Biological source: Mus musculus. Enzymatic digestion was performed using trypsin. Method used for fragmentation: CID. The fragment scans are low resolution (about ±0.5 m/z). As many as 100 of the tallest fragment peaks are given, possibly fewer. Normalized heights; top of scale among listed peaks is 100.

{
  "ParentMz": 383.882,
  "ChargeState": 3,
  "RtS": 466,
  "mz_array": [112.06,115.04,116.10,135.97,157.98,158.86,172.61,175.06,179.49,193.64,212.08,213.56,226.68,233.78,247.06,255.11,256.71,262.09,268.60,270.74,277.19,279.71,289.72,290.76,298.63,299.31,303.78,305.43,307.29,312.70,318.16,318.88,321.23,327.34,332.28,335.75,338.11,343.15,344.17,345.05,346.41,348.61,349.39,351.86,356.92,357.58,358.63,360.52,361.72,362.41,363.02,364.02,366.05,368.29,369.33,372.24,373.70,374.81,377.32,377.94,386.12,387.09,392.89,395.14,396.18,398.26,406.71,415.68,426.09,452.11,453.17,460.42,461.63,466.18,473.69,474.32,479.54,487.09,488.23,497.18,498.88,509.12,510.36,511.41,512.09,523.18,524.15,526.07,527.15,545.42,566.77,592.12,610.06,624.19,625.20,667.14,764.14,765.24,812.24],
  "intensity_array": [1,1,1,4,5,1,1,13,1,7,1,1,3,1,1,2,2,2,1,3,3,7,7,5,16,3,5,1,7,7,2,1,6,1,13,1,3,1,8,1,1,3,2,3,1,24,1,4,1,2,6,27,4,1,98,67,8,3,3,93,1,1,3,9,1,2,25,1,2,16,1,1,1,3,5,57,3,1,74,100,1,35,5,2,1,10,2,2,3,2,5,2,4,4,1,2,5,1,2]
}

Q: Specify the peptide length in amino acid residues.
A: Length: 9 residues.

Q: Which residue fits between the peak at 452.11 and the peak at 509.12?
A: A gap of 57.01 fits glycine (G), residue mass 57.02.

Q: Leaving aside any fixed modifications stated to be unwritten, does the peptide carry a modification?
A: Yes (a TMT 6/10/11-plex tag on the N-terminus).

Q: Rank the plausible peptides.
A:
#1 (+229.16)-RPGTGGGYR (secure, 99%)

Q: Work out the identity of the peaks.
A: 175.06: y1, 338.11: y2, 395.14: y3, 452.11: y4, 226.68: y4++, 509.12: y5, 255.11: y5++, 812.24: b7, 406.71: b7++, 488.23: b8++, 157.98: y1-NH3, 373.70: y8-H2O++, 466.18: b2-NH3, 523.18: b3-NH3, 369.33: b6-H2O++, 135.97: imm. Y, 396.18: y3 13C, 453.17: y4 13C, 524.15: b3-NH3 13C